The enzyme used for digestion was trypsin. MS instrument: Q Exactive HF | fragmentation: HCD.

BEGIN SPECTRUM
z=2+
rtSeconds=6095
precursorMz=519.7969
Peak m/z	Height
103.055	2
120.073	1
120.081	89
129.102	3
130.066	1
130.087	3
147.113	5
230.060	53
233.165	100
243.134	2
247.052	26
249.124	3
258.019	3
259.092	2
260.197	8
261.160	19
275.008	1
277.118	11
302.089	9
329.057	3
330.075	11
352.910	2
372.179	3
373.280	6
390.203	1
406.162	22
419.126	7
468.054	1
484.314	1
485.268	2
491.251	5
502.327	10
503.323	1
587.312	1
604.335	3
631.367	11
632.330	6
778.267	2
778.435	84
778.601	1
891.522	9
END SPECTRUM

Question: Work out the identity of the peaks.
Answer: 147.113: y1 +K; 260.197: y2 +I; 373.280: y3 +L; 502.327: y4 +E; 631.367: y5 +E; 778.435: y6 +F; 891.522: y7 +I; 261.160: b2 +FI; 129.102: y1-H2O; 130.087: y1-NH3; 484.314: y4-H2O; 233.165: a2; 243.134: int(EL); 249.124: int(FE-CO); 259.092: int(EE); 277.118: int(FE); 372.179: int(EEL); 390.203: int(IFE); 406.162: int(FEE); 120.081: immonium F

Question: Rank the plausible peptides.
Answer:
1. FIFEELIK | high